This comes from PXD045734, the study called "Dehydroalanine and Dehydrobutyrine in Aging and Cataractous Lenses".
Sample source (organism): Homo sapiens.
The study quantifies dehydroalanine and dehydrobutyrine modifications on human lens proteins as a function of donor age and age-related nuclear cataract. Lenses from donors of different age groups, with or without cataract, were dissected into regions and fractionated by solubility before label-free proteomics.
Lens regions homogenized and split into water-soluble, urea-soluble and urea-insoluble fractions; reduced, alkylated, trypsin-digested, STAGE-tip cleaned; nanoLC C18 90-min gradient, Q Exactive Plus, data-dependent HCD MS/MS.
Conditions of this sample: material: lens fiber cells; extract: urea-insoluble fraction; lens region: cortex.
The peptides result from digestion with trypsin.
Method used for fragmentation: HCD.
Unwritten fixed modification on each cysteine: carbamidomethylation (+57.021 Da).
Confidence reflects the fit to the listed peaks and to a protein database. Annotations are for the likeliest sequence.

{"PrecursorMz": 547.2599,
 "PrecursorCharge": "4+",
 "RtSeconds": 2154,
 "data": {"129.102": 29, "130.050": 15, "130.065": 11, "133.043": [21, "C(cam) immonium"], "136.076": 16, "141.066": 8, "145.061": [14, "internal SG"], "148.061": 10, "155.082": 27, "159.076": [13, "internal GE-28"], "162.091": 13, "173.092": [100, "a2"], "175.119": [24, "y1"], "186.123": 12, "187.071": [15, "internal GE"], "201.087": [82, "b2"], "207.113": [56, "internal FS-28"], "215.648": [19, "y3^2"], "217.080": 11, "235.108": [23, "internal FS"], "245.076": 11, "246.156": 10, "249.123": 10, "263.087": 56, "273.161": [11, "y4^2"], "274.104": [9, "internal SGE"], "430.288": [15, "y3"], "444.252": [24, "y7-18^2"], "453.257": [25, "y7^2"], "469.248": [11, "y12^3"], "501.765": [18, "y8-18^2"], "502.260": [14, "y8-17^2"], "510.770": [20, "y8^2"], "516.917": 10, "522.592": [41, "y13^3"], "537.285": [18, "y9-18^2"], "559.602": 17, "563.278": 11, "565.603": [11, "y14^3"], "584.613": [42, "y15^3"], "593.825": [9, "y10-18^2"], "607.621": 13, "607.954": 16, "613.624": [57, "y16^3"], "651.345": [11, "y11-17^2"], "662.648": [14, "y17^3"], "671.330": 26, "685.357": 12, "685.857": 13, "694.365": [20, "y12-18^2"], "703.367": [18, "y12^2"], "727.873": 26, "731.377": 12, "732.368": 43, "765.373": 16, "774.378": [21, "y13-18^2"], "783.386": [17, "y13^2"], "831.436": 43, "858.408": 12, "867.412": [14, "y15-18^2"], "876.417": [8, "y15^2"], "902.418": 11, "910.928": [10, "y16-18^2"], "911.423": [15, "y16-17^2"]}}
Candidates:
* AEFSGECSNLADRGFDRVR 0.99
Molecular formula: C90H140N30O32S
Calculated monoisotopic mass: 2184.9971 Da
Precursor mass error: +6.1 ppm
Share of listed intensity explained: 62%
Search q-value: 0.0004
Source protein: Beta-crystallin B1 (CRYBB1, P53674)
Observed mass: 2185.010 Da